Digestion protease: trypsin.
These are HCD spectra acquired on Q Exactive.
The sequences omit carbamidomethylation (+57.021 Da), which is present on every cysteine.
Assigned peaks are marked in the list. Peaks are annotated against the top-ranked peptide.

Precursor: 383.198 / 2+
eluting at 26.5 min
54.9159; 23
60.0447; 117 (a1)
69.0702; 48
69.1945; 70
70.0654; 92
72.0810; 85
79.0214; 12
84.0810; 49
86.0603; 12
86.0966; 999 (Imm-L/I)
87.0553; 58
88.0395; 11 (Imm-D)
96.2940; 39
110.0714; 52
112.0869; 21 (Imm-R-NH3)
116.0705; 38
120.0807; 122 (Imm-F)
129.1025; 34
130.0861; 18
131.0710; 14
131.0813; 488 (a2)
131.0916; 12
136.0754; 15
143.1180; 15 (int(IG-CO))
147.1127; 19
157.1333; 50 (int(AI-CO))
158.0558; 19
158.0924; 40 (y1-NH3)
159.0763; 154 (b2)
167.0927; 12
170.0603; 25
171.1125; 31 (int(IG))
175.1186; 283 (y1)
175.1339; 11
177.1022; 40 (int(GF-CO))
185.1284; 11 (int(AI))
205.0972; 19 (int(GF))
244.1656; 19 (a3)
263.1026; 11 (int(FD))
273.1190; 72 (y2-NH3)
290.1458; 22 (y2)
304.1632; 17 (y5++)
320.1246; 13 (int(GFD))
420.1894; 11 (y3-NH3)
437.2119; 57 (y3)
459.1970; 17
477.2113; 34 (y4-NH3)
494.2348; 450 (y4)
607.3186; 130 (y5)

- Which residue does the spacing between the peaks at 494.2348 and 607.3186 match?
  The gap amounts to 113.0838; the matching residue is leucine or isoleucine (L/I) at residue mass 113.0841.

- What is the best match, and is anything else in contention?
  1) SAIGFDR - 99%

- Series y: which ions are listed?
  y1, y2, y3, y4 and y5.